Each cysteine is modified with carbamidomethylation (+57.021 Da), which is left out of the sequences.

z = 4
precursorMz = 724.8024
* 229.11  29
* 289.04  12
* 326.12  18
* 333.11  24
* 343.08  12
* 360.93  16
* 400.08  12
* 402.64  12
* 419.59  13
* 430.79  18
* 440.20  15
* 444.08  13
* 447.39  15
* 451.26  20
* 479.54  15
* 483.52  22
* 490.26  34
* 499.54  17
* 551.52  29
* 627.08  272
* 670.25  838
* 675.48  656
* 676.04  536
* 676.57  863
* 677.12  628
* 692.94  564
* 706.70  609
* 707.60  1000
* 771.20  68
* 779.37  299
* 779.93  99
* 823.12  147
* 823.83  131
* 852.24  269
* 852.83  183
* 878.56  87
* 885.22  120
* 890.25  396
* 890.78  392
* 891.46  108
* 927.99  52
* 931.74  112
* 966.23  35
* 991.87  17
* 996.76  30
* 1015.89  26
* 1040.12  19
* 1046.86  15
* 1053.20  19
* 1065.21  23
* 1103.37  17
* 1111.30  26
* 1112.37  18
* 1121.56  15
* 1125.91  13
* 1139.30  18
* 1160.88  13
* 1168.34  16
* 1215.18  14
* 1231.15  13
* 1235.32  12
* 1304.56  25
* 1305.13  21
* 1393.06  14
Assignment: NNNSMSSHNDNDNIGNSNYNNKDTGR (0.99)
Mods: none
Precursor mass error: -0.6 ppm
Bonds covered: 7 of 25
Protein's organism: Saccharomyces cerevisiae
Ion assignments: y3 333.11, y18^3 676.04, y22^3 823.12, y23^3 852.24, y24^3 890.25, b2 229.11, b10^2 551.52, b14^2 779.37

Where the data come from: Material from Saccharomyces cerevisiae was analysed. Sample details: material: Rad3-protein A immunoprecipitate (TFIIH) from whole-cell extract; medium: CSM minus leucine; extract: IgG pull-down, TEV elution, trypsin digest. Digestion of the proteins employed trypsin. Note that the instrument was Orbitrap Eclipse. Fragments were measured at unit resolution, so match them within 0.5 m/z.